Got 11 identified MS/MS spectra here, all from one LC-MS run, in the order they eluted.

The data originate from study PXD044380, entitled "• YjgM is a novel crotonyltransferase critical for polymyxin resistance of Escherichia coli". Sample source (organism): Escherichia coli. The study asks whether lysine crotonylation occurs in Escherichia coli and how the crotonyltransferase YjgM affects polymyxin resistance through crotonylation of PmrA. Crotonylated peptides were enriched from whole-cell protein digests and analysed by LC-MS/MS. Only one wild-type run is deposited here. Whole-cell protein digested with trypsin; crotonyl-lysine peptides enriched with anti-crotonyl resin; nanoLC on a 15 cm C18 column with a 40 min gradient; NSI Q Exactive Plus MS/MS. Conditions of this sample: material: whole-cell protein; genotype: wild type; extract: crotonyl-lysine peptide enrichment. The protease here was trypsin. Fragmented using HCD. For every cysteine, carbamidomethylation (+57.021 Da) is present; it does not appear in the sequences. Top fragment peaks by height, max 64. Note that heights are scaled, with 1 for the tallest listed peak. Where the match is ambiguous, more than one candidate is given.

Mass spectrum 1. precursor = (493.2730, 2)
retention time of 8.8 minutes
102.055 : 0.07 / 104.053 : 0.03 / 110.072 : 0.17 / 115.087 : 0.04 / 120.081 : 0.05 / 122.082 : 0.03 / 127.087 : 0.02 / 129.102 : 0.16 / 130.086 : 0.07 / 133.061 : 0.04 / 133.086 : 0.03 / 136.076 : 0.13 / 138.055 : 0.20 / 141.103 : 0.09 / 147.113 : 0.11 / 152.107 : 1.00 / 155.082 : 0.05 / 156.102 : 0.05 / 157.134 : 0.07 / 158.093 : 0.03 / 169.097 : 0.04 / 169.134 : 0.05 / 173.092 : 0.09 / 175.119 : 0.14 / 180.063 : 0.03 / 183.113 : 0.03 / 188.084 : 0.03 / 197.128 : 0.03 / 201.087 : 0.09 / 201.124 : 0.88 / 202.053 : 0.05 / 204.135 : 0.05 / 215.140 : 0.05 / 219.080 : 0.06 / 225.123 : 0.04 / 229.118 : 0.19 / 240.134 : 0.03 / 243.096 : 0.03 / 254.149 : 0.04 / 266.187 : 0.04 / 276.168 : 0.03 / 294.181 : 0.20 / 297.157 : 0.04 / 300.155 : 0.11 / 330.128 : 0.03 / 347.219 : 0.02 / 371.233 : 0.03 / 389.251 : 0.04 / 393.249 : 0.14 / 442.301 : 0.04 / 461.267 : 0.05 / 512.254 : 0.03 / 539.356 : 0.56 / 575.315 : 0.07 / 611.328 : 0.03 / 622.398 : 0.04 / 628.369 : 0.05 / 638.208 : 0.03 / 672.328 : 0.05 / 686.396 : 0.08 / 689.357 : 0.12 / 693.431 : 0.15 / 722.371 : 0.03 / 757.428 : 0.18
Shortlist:
- DIAM(+15.99)PK(+68.03)VK - 99%
Elemental formula: C44H76N10O13S; Precursor error: +0.0 ppm; Intensity explained: 41%
Explained peaks: [(201.12, "a2+"), (539.36, "y4+"), (229.12, "b2+"), (757.43, "y6+"), (129.10, "y1-H2O+"), (693.43, "y6-CH4SO+"), (393.25, "internal PK(+68.03)V"), (300.16, "b3+"), (147.11, "y1+"), (686.40, "y5+"), (130.09, "y1-NH3+"), (442.30, "y3+"), (512.25, "internal AM(+15.99)PK(+68.03)"), (104.05, "imm(M)")]

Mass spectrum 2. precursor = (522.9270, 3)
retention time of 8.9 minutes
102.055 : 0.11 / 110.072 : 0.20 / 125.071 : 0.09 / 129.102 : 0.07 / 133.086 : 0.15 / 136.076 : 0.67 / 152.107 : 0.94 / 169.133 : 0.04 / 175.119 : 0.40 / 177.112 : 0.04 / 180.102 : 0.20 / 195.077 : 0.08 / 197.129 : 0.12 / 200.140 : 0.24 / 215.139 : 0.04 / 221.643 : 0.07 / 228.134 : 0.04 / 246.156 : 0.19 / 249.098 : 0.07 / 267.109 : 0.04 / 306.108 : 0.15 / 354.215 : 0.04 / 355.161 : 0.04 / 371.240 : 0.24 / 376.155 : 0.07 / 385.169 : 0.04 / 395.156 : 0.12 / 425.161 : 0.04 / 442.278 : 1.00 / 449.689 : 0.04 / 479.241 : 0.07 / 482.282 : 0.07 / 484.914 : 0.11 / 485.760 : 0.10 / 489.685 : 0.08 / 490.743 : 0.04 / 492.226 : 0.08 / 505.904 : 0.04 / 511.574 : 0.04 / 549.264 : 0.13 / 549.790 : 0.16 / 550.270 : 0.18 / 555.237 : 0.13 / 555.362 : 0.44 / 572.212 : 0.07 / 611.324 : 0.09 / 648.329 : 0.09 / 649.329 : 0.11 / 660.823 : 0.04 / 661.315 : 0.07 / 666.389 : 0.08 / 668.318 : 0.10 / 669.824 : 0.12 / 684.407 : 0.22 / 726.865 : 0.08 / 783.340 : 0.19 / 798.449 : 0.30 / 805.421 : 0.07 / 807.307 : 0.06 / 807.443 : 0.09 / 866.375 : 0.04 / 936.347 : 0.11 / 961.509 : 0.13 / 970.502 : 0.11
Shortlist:
- NPQEHYNELAK(+68.03)R - 99%
Elemental formula: C68H103N21O22; Precursor error: +0.3 ppm; Intensity explained: 49%
Explained peaks: [(442.28, "y3+"), (136.08, "imm(Y)"), (555.36, "y4+"), (175.12, "y1+"), (798.45, "y6+"), (371.24, "y2+"), (684.41, "y5+"), (110.07, "imm(H)"), (549.79, "y8++"), (961.51, "y7+"), (669.82, "y10-NH3++"), (102.06, "imm(E)"), (484.91, "y11+++"), (666.39, "y5-H2O+"), (195.08, "b2-NH3+"), (726.87, "y11++"), (221.64, "y3++"), (249.10, "internal EH-H2O"), (267.11, "internal EH"), (354.22, "y2-NH3+"), (385.17, "b6++"), (355.16, "internal PQE")]

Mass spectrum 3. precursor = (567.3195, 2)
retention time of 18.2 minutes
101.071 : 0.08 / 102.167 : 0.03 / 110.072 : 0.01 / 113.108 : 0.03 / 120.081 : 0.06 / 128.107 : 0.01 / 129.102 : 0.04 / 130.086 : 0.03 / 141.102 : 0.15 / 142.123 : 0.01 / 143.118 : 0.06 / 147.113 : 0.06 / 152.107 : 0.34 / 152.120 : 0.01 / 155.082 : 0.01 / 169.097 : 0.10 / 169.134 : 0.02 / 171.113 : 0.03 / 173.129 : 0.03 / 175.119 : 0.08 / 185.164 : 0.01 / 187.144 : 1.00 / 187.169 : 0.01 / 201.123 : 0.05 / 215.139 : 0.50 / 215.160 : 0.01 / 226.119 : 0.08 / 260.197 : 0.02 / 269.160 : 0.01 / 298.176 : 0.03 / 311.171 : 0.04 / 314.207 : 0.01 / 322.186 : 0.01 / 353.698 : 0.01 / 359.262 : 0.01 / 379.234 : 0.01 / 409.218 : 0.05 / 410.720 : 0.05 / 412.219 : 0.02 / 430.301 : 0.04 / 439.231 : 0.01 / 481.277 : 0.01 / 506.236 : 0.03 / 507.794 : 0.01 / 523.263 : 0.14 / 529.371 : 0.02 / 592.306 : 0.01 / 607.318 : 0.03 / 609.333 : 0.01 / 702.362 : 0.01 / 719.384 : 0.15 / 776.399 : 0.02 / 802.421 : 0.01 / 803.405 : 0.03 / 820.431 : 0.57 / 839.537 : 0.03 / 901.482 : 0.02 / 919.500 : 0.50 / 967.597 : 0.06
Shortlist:
- TLVTK(+68.03)NSFR - 99%
Elemental formula: C51H84N14O15; Precursor error: +0.3 ppm; Intensity explained: 70%
Explained peaks: [(187.14, "a2+"), (820.43, "y6+"), (215.14, "b2+"), (919.50, "y7+"), (719.38, "y5+"), (523.26, "y4+"), (175.12, "y1+"), (120.08, "imm(F)"), (409.22, "y3+"), (410.72, "y6++"), (201.12, "internal VT"), (311.17, "internal K(+68.03)N"), (298.18, "internal TK(+68.03)"), (506.24, "y4-NH3+"), (173.13, "internal VT-CO"), (803.41, "y6-NH3+"), (901.48, "y7-H2O+"), (412.22, "internal TK(+68.03)N"), (322.19, "y2+"), (702.36, "y5-NH3+"), (314.21, "b3+"), (802.42, "y6-H2O+"), (507.79, "y8-H2O++")]

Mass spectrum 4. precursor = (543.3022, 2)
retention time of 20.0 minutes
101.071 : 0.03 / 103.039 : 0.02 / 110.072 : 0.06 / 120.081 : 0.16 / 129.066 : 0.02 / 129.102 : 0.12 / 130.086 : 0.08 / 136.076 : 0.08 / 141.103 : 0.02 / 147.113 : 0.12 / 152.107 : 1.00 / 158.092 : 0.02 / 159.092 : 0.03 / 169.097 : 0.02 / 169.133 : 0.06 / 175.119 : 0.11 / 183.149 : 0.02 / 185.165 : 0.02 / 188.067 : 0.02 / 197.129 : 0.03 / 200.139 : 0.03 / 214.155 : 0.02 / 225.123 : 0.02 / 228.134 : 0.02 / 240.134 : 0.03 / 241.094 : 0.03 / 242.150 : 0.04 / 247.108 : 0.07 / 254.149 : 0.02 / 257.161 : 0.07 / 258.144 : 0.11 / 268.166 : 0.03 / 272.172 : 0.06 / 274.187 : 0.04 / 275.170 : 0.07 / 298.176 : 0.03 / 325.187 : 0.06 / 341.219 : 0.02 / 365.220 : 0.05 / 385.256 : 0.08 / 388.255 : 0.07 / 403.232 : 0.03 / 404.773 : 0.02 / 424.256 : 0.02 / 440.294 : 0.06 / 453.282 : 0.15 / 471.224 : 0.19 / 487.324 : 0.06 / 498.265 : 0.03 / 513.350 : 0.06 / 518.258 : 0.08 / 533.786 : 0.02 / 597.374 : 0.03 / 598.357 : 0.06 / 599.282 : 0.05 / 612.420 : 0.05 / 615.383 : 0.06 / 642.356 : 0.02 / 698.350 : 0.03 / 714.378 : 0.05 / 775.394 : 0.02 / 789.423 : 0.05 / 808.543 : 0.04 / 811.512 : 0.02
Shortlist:
- (-17.03)-QYK(+68.03)QVIQK - 99%
Elemental formula: C51H80N12O14; Precursor error: -1.7 ppm; Intensity explained: 31%
Explained peaks: [(471.22, "b3+"), (147.11, "y1+"), (129.10, "y1-H2O+"), (258.14, "y2-NH3+"), (136.08, "imm(Y)"), (130.09, "y1-NH3+"), (275.17, "y2+"), (388.26, "y3+"), (257.16, "y2-H2O+"), (247.11, "a2+"), (615.38, "y5+"), (598.36, "y5-NH3+"), (487.32, "y4+"), (599.28, "b4+"), (101.07, "imm(Q)"), (698.35, "b5+"), (424.26, "internal K(+68.03)QV"), (341.22, "internal QVI")]

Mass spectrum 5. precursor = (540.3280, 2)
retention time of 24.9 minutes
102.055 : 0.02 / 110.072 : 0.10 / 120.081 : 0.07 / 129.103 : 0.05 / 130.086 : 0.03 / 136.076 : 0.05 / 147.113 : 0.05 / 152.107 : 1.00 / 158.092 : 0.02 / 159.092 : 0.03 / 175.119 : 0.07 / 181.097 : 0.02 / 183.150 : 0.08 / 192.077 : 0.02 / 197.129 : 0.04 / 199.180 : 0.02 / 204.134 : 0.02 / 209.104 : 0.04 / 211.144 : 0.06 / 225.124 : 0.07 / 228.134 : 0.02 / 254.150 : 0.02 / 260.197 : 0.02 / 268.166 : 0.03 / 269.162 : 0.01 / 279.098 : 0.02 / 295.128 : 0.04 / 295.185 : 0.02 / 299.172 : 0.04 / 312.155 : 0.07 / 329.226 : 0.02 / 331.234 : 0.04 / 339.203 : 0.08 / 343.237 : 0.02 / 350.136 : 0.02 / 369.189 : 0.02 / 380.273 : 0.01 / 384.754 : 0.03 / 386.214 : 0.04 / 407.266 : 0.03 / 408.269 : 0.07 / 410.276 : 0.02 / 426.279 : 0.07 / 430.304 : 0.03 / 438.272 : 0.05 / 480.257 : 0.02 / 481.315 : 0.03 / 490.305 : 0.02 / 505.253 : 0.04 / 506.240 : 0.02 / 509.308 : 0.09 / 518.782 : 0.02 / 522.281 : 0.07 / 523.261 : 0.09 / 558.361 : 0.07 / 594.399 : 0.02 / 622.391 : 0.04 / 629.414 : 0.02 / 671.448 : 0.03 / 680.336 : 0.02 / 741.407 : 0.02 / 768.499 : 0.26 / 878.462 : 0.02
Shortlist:
- DK(+68.03)PLGAVALK - 99%
Elemental formula: C50H86N12O14; Precursor error: +2.6 ppm; Intensity explained: 20%
Explained peaks: [(768.50, "y8+"), (312.16, "b2+"), (558.36, "y6+"), (147.11, "y1+"), (129.10, "y1-H2O+"), (331.23, "y3+"), (295.13, "b2-NH3+"), (671.45, "y7+"), (384.75, "y8++"), (130.09, "y1-NH3+"), (430.30, "y4+"), (260.20, "y2+")]

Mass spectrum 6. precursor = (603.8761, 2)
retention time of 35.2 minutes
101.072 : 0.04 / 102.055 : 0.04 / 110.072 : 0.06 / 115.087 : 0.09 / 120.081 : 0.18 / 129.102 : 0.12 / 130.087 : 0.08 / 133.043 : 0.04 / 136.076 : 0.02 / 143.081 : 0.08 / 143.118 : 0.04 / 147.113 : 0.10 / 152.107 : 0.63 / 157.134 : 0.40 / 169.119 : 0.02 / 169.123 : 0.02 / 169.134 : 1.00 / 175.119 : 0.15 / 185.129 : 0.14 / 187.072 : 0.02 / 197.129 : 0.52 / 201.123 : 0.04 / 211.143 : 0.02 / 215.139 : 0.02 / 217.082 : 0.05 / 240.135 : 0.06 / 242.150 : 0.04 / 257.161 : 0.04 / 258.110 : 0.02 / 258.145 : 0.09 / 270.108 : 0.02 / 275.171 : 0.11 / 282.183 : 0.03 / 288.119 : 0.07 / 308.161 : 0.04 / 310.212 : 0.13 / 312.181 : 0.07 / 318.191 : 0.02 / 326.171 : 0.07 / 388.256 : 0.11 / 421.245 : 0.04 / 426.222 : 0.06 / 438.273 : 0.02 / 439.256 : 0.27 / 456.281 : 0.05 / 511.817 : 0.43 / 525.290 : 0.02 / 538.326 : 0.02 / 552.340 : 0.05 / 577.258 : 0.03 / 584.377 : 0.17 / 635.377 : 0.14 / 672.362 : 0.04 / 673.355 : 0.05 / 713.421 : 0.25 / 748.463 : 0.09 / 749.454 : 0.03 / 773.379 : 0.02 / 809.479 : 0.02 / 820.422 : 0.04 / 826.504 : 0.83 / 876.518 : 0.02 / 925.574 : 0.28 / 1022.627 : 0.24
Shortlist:
- ALPVLEK(+68.03)IQK - 99%
Elemental formula: C57H99N13O15; Precursor error: -0.6 ppm; Intensity explained: 74%
Explained peaks: [(169.13, "internal PV-CO"), (826.50, "y6+"), (197.13, "internal PV"), (511.82, "y8++"), (157.13, "a2+"), (925.57, "y7+"), (439.26, "internal LEK(+68.03)"), (713.42, "y5+"), (1022.63, "y8+"), (584.38, "y4+"), (185.13, "b2+"), (635.38, "internal PVLEK(+68.03)"), (310.21, "internal K(+68.03)I"), (129.10, "y1-H2O+"), (275.17, "y2+"), (388.26, "y3+"), (147.11, "y1+"), (258.15, "y2-NH3+"), (748.46, "internal PVLEK(+68.03)I"), (130.09, "y1-NH3+"), (326.17, "internal EK(+68.03)"), (552.34, "internal LEK(+68.03)I"), (421.25, "internal LEK(+68.03)-H2O"), (257.16, "y2-H2O+"), (308.16, "internal EK(+68.03)-H2O"), (101.07, "imm(Q)"), (242.15, "internal IQ"), (102.06, "imm(E)"), (282.18, "b3+"), (809.48, "y6-NH3+"), (538.33, "internal VLEK(+68.03)"), (438.27, "internal K(+68.03)IQ"), (211.14, "internal LP")]

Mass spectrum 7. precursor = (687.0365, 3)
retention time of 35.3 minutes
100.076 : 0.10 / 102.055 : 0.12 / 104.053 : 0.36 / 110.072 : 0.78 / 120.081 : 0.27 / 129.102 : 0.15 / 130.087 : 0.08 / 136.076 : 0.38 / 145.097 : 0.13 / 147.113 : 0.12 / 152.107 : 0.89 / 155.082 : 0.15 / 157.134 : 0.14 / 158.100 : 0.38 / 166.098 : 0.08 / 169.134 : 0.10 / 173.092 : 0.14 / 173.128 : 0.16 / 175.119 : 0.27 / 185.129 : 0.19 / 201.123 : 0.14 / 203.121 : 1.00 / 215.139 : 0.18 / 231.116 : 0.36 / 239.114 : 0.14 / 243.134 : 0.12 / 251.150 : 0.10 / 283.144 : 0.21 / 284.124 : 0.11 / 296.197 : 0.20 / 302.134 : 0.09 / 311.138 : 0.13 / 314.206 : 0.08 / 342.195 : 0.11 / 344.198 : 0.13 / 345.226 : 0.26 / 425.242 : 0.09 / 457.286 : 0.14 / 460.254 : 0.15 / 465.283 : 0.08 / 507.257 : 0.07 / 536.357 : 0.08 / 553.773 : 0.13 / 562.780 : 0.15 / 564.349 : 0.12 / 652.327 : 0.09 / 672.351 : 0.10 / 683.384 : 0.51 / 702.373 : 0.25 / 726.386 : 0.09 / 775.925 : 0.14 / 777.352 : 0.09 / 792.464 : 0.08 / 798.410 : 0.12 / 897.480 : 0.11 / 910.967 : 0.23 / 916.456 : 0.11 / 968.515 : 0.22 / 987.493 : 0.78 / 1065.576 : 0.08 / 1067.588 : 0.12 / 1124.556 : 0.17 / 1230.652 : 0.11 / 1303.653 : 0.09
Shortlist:
- ATEALFK(+68.03)YVAVDPEGKPR - 99%
Elemental formula: C95H147N23O28; Precursor error: +4.4 ppm; Intensity explained: 25%
Explained peaks: [(683.38, "y6+"), (136.08, "imm(Y)"), (120.08, "imm(F)"), (175.12, "y1+"), (968.52, "y9+"), (155.08, "b2-H2O+"), (173.09, "b2+"), (457.29, "y4+"), (145.10, "a2+"), (1067.59, "y10+"), (798.41, "y7+"), (102.06, "imm(E)"), (284.12, "b3-H2O+"), (342.20, "y6++"), (1230.65, "y11+"), (897.48, "y8+"), (302.13, "b3+"), (507.26, "internal FK(+68.03)Y")]

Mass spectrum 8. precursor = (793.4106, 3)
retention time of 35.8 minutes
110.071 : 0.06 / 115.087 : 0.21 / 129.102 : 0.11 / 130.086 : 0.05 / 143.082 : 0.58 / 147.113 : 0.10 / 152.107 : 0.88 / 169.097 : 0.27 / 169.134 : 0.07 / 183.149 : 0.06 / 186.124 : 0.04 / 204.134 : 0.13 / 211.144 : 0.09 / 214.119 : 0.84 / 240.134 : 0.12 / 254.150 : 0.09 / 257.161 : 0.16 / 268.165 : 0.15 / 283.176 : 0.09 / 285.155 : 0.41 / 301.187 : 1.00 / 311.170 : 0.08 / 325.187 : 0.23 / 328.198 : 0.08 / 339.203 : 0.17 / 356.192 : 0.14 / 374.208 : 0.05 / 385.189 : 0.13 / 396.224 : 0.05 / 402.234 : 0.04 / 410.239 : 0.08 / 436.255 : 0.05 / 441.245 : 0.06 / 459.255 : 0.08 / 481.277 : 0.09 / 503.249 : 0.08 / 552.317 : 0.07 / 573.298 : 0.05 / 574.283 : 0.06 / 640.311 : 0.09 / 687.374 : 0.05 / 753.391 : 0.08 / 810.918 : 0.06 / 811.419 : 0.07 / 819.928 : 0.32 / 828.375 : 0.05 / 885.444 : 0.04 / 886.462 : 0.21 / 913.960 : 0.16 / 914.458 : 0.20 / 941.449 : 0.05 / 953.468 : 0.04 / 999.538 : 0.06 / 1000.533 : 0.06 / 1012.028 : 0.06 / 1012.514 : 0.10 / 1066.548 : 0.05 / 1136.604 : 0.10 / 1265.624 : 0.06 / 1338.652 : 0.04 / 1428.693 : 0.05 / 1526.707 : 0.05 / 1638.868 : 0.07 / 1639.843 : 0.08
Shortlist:
- AAAAAK(+68.03)GMPLYEHIAELNGTPGK - 99%
Elemental formula: C106H168N28O32S; Precursor error: -0.0 ppm; Intensity explained: 74%
Explained peaks: [(301.19, "y3+"), (214.12, "b3+"), (143.08, "b2+"), (285.16, "b4+"), (819.93, "y15++"), (325.19, "internal AK(+68.03)G"), (115.09, "a2+"), (886.46, "y9+"), (914.46, "y17++ isotope"), (339.20, "internal AAK(+68.03)"), (913.96, "y17++"), (257.16, "a4+"), (268.17, "internal AK(+68.03)"), (356.19, "b5+"), (204.13, "y2+"), (385.19, "internal K(+68.03)GM"), (129.10, "y1-H2O+"), (147.11, "y1+"), (1136.60, "y11+"), (640.31, "internal PLYEH"), (254.15, "internal K(+68.03)G"), (283.18, "y3-H2O+"), (211.14, "internal PL"), (459.26, "y5+"), (410.24, "internal AAAK(+68.03)"), (503.25, "internal PLYE"), (753.39, "internal PLYEHI"), (328.20, "a5+"), (811.42, "y15-NH3++"), (552.32, "b6+"), (183.15, "internal PL-CO"), (1000.53, "y10+ isotope"), (110.07, "imm(H)"), (999.54, "y10+"), (810.92, "y15-H2O++"), (441.25, "y5-H2O+"), (573.30, "y6+"), (396.22, "internal AAK(+68.03)G"), (374.21, "internal PLY"), (130.09, "y1-NH3+"), (402.23, "y4+"), (186.12, "a3+"), (885.44, "y16++")]

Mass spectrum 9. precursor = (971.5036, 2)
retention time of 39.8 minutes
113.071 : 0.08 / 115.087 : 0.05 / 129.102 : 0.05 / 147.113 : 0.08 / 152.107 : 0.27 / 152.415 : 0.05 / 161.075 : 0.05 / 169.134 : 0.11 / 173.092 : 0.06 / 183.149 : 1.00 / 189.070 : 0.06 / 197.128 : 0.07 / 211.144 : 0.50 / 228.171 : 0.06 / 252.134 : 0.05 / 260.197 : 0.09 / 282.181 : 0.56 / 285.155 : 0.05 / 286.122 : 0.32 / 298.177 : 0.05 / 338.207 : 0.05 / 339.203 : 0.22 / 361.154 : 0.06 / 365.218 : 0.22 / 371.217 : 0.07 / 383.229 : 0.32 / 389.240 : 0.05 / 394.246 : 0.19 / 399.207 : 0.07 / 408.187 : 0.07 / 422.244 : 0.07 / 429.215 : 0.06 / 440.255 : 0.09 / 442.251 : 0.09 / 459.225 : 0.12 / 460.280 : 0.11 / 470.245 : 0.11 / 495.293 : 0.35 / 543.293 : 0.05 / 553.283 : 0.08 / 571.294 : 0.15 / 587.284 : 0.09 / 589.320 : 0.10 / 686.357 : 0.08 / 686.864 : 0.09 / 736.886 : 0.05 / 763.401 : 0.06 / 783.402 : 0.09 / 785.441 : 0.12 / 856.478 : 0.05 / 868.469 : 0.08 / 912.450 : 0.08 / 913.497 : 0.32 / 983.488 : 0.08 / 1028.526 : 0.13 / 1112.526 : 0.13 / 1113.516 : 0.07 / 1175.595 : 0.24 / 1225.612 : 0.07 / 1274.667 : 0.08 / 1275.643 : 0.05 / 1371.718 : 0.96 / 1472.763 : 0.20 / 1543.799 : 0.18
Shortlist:
- GMPIATPVFDGAK(+68.03)EAEIK - 99%
Elemental formula: C88H140N20O27S; Precursor error: +0.5 ppm; Intensity explained: 55%
Explained peaks: [(1371.72, "y12+"), (282.18, "internal PIA"), (913.50, "y8+"), (286.12, "b3+"), (383.23, "internal PIAT"), (1175.60, "y10+"), (1472.76, "y13+"), (1543.80, "y14+"), (571.29, "b6+"), (1028.53, "y9+"), (785.44, "y6+"), (459.23, "internal PVFD"), (460.28, "y4+"), (470.25, "b5+"), (589.32, "y5+"), (260.20, "y2+"), (587.28, "internal PVFDGA"), (442.25, "a5+"), (686.86, "y12++ isotope"), (147.11, "y1+"), (553.28, "b6-H2O+"), (868.47, "y16-H2O++"), (686.36, "y12++"), (1274.67, "y11+"), (399.21, "b4+"), (763.40, "y14-H2O++"), (189.07, "b2+"), (543.29, "a6+"), (129.10, "y1-H2O+"), (736.89, "y13++"), (161.08, "a2+"), (298.18, "internal TPV"), (389.24, "y3+"), (856.48, "y7+")]

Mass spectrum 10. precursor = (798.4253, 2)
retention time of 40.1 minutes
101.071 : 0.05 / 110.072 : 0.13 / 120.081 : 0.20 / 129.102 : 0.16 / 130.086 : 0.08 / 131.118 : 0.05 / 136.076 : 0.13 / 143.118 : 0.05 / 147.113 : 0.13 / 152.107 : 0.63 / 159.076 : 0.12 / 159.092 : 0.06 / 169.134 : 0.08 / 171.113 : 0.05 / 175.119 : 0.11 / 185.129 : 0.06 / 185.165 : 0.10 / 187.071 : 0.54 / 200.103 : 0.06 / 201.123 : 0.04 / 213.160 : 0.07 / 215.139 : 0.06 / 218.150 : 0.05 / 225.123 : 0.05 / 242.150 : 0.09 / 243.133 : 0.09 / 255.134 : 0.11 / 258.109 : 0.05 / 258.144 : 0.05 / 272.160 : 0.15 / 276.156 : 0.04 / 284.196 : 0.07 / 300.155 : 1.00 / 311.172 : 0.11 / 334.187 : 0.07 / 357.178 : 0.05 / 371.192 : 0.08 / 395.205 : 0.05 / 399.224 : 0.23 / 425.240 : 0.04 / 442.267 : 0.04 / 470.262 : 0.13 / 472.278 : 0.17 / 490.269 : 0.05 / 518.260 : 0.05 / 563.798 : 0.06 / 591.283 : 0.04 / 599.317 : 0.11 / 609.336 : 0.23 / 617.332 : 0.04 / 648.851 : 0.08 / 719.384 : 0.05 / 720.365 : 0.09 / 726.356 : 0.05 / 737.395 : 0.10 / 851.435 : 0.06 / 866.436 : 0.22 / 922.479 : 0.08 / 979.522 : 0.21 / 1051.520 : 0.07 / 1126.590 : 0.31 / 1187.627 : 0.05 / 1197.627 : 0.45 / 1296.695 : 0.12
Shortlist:
- DALVAFLEQHK(+68.03)EK - 99%
Elemental formula: C73H114N18O22; Precursor error: +0.3 ppm; Intensity explained: 75%
Explained peaks: [(300.16, "b3+"), (187.07, "b2+"), (1197.63, "y9+"), (1126.59, "y8+"), (609.34, "y4+"), (399.22, "b4+"), (866.44, "y6+"), (979.52, "y7+"), (120.08, "imm(F)"), (472.28, "y3+"), (129.10, "y1-H2O+"), (272.16, "a3+"), (110.07, "imm(H)"), (147.11, "y1+"), (470.26, "b5+"), (159.08, "a2+"), (1296.70, "y10+"), (599.32, "y9++"), (737.40, "y5+"), (185.17, "internal LV-CO"), (243.13, "internal LE"), (720.37, "y5-NH3+"), (371.19, "internal LEQ"), (130.09, "y1-NH3+"), (648.85, "y10++"), (334.19, "internal HK(+68.03)"), (213.16, "internal LV"), (284.20, "internal ALV"), (215.14, "internal LE-CO"), (563.80, "y8++"), (185.13, "internal AL"), (101.07, "imm(Q)"), (171.11, "internal VA"), (518.26, "internal FLEQ"), (490.27, "y7++"), (225.12, "internal LE-H2O"), (258.14, "y2-H2O+"), (258.11, "internal EQ"), (719.38, "y5-H2O+"), (143.12, "internal VA-CO"), (617.33, "b6+"), (442.27, "a5+"), (276.16, "y2+")]

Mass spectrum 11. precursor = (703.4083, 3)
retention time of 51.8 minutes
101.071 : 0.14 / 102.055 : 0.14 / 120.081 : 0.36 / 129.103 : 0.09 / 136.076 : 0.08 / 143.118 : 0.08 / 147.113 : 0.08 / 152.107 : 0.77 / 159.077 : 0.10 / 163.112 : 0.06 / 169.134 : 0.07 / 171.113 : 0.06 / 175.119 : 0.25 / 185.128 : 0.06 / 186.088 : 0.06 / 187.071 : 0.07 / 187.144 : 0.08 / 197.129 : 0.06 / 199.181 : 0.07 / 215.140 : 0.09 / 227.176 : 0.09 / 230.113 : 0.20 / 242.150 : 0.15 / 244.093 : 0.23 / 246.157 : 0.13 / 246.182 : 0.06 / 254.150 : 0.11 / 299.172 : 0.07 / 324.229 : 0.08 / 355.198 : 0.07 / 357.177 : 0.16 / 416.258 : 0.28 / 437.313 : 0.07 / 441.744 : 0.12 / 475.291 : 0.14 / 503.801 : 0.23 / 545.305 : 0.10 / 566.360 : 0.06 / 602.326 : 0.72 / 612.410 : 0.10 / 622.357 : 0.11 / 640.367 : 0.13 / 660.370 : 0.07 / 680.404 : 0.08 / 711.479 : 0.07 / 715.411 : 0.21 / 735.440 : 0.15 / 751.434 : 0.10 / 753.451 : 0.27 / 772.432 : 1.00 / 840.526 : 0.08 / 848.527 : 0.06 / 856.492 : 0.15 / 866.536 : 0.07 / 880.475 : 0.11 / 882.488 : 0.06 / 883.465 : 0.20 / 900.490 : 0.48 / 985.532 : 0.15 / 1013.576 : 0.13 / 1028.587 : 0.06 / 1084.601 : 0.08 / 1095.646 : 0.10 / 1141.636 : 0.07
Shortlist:
- LTGK(+68.03)TALITGALQGIGEGIAR - 99%
Elemental formula: C93H162N26O29; Precursor error: +1.4 ppm; Intensity explained: 72%
Explained peaks: [(772.43, "y8+"), (602.33, "y6+"), (900.49, "y9+"), (416.26, "y4+"), (753.45, "b7+"), (175.12, "y1+"), (244.09, "internal GEG"), (503.80, "b10-H2O++"), (715.41, "y7+"), (230.11, "internal TGA"), (883.47, "y9-NH3+"), (357.18, "internal GIGE"), (242.15, "internal LQ"), (735.44, "b7-H2O+"), (475.29, "b9-H2O++"), (102.06, "imm(E)"), (101.07, "imm(Q)"), (640.37, "b6+"), (246.16, "y2+"), (1013.58, "y10+"), (441.74, "y9-H2O++"), (622.36, "b6-H2O+"), (254.15, "b3-H2O+"), (545.31, "y5+"), (1095.65, "b11+"), (159.08, "internal TG"), (215.14, "b2+"), (227.18, "internal LI"), (187.14, "a2+"), (143.12, "internal GI-CO"), (866.54, "b8+"), (355.20, "internal TGK(+68.03)"), (299.17, "internal LQG"), (187.07, "internal GE"), (1141.64, "y12+"), (199.18, "internal LI-CO"), (186.09, "internal QG"), (197.13, "b2-H2O+"), (882.49, "y9-H2O+"), (848.53, "b8-H2O+"), (171.11, "internal GI"), (185.13, "internal AL")]